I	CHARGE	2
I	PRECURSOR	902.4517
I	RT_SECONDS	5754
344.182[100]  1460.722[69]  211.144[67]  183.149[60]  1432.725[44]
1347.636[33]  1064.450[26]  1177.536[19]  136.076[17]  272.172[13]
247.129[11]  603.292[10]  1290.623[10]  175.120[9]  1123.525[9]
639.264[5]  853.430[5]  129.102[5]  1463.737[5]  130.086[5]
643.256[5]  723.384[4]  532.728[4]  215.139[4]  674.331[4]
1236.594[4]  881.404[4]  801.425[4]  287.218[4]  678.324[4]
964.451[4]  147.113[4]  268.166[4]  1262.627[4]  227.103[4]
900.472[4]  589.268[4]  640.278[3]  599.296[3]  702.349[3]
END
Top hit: RLW[+31.9898]DVSC[+57.0215]DLLGLPID
How sure: probable, 85%
Other contenders: none
Mods: dioxidation on W3 and carbamidomethylation on C7
Chemical formula: C79H126N20O26S
Calculated mass: 1802.8873 Da
Precursor error: +0.9 ppm
Share of listed intensity explained: 79%
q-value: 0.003
From protein: Retinol dehydrogenase 11 (RDH11, Q8TC12)
Species: Homo sapiens
Precursor neutral mass: 1802.889 Da
Order not shown by the fragments: R1-D4, S6-D8, I14-D15
Annotated peaks:
- 183.149: internal-LP-CO
- 211.144: internal-LP
- 247.129: y2
- 268.166: internal-GLP
- 344.182: y3
- 532.728: b8^2
- 589.268: b9^2
- 603.292: b4
- 674.331: b11^2
- 702.349: b5
- 1064.450: b8
- 1177.536: b9
- 1262.627: a10
- 1290.623: b10
- 1347.636: b11
- 1432.725: a12
- 1460.722: b12

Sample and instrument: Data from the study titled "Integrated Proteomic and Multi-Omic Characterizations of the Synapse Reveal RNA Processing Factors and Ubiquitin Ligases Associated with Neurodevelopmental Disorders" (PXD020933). The study covers Homo sapiens and Mus musculus. The study maps the composition of the excitatory synapse by proteomics of postsynaptic density (PSD) preparations from human iPSC-derived induced neurons and third-trimester fetal human cortex. It also maps the interactors of the neurodevelopmental disorder proteins CUL3 and DDX3X by immunoprecipitation from adult mouse cortex, with IgG as control. The sample: strain: hiPSC-derived induced neurons; material: induced neurons; time: 3 weeks; extract: postsynaptic density fraction. Peptides were produced with trypsin as the protease. Mass spectrometer Q Exactive, fragmentation HCD.